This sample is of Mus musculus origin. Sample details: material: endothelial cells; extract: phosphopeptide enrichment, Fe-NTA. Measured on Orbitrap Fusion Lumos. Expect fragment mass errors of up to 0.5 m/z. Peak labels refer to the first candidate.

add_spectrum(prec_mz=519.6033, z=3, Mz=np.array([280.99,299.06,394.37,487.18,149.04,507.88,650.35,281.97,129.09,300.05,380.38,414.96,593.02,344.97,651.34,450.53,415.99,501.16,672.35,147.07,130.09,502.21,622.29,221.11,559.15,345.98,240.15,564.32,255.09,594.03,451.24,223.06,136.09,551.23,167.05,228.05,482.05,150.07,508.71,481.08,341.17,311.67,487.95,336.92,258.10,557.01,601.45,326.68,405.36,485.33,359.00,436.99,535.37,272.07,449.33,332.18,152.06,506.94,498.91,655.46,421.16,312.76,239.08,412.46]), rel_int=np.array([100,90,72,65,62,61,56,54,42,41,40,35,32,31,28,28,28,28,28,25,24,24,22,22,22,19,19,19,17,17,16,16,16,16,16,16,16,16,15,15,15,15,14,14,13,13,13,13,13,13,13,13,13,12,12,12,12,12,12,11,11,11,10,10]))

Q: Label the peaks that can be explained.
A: y1 +K at 147.07, y3 +GQ at 332.18, y5 +NL at 559.15, y6 +L at 672.35, y6(2+) at 336.92, y7(2+) +H at 405.36, b2 +DR at 272.07, b9(2+) at 557.01, y1-H2O at 129.09, b2-NH3 at 255.09, b5-H3PO4 at 551.23, b6-H3PO4 at 650.35, b7-H3PO4(2+) at 394.37, b9-H3PO4(2+) at 507.88, b10-H3PO4(2+) at 564.32, b11-H3PO4(2+) at 593.02, a3 at 341.17, p-H3PO4(3+) at 487.18, b6-H3PO4 13C at 651.34

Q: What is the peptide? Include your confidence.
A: DRPLS(ph)VHLNLGQK
P(correct): 0.99
Also possible: none

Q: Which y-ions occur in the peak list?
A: y1, y3, y5, y6 and y7.

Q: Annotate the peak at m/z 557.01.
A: You are looking at b9(2+) at m/z 557.01, which corresponds to the first 9 residues (DRPLSVHLN), charge 2+.

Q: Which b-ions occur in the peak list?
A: b2 and b9.

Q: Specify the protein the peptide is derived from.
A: Receptor-type tyrosine-protein phosphatase beta (Ptprb, B2RU80), residues 1663 to 1675.